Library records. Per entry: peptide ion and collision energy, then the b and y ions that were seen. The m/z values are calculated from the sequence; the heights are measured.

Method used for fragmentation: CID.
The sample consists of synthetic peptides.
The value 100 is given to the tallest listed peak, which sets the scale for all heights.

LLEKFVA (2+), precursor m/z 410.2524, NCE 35
189.123 2% y2+
227.175 37% b2+
353.710 5% y6++
356.218 3% b3+
365.729 13% b6++
464.287 6% y4+
484.313 1% b4+
593.329 100% y5+
631.381 3% b5+
706.413 8% y6+
730.450 22% b6+

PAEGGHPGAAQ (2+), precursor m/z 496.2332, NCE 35
147.076 7% y1+
169.097 20% b2+
218.114 8% y2+
275.124 1% b6++
298.140 17% b3+
323.651 1% b7++
346.172 2% y4+
347.667 1% y8++
355.161 7% b4+
387.680 12% b9++
412.183 5% b5+
423.199 38% b10++
443.225 100% y5+
447.707 4% y10++
549.242 95% b6+
637.305 10% y7+
646.294 7% b7+
694.327 53% y8+
703.316 1% b8+
774.353 21% b9+
823.369 60% y9+
845.390 54% b10+
894.406 20% y10+

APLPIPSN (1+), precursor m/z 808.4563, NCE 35
282.181 11% b3+
317.146 69% y3+
379.234 7% b4+
430.230 2% y4+
492.318 87% b5+
527.282 100% y5+
589.371 2% b6+
640.366 17% y6+
676.403 10% b7+
737.419 4% y7+

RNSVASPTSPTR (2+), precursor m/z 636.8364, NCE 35
271.151 6% b2+
356.690 29% b7++
358.183 12% b3+
373.219 18% y3+
457.252 12% b4+
460.251 12% y4+
528.289 35% b5+
561.299 6% y5+
615.321 100% b6+
658.352 29% y6+
745.384 24% y7+
813.421 24% b8+
816.421 29% y8+
900.453 76% b9+
915.489 24% y9+
1002.521 76% y10+
1098.554 35% b11+
1116.564 65% y11+

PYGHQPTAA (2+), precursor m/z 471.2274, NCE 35
161.092 8% y2+
261.123 6% b2+
262.140 4% y3+
341.169 3% y7++
359.193 56% y4+
391.185 46% b7++
422.701 3% y8++
426.704 100% b8++
455.204 23% b4+
487.251 9% y5+
583.262 58% b5+
680.315 2% b6+
681.331 18% y7+
781.363 11% b7+
844.395 7% y8+
852.400 5% b8+

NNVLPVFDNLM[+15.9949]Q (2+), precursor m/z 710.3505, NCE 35
229.093 4% b2+
294.112 3% y2+
328.162 32% b3+
407.196 1% y3+
441.246 36% b4+
521.239 3% y4+
538.298 2% b5+
636.266 28% y5+
637.367 60% b6+
783.334 18% y6+
784.435 26% b7+
882.403 3% y7+
899.462 4% b8+
979.455 100% y8+
1013.505 6% b9+
1092.539 6% y9+
1126.589 5% b10+
1273.625 60% b11+

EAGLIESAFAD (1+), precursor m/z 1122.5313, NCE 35
484.277 8% b5+
510.219 5% y5+
613.319 13% b6+
639.262 13% y6+
700.351 8% b7+
752.346 12% y7+
771.388 51% b8+
865.430 2% y8+
918.457 100% b9+
922.452 6% y9+
989.494 100% b10+

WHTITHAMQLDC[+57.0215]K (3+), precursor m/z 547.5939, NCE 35
307.143 62% y2+
324.146 31% b2+
388.696 11% b6++
397.680 3% y6++
422.170 3% y3+
424.214 14% b7++
425.193 5% b3+
433.199 6% y7++
489.734 9% b8++
501.728 2% y8++
535.254 8% y4+
538.277 6% b4+
553.764 2% b9++
608.794 6% y10++
610.306 5% b10++
659.318 100% y11++
663.313 11% y5+
667.819 41% b11++
727.848 14% y12++
747.834 5% b12++
776.384 3% b6+
794.354 11% y6+
865.391 9% y7+

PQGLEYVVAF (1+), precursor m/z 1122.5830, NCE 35
396.224 8% b4+
525.267 15% b5+
688.330 26% b6+
727.366 1% y6+
787.398 71% b7+
886.467 100% b8+
957.504 96% b9+

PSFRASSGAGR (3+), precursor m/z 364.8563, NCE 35
185.092 3% b2+
303.178 1% y3+
323.669 3% b6++
360.199 3% y4+
381.204 1% y8++
447.231 3% y5+
454.738 38% y9++
498.254 100% y10++